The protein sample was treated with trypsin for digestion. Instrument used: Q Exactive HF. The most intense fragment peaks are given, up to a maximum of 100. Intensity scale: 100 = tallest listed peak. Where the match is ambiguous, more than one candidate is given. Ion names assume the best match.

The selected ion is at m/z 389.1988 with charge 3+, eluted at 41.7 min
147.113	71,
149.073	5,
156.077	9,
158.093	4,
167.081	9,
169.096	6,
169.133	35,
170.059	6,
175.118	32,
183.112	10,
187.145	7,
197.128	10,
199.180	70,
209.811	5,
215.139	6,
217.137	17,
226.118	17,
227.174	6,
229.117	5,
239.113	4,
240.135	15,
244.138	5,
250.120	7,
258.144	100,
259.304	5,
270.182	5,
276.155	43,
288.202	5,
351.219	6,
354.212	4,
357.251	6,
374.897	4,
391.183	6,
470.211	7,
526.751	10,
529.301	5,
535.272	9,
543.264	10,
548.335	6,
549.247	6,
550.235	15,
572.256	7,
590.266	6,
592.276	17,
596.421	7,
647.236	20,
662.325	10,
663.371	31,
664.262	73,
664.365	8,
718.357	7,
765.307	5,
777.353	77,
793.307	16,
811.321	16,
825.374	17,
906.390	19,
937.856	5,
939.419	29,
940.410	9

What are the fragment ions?
147.113 = y1; 199.180 = a2; 227.174 = b2; 258.144 = y2-H2O; 276.155 = y2; 391.183 = y3; 470.211 = y7++; 526.751 = y8++; 825.374 = y6; 939.419 = y7

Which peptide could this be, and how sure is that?
IINYRDDEK (prob. 0.99)

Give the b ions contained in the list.
b2.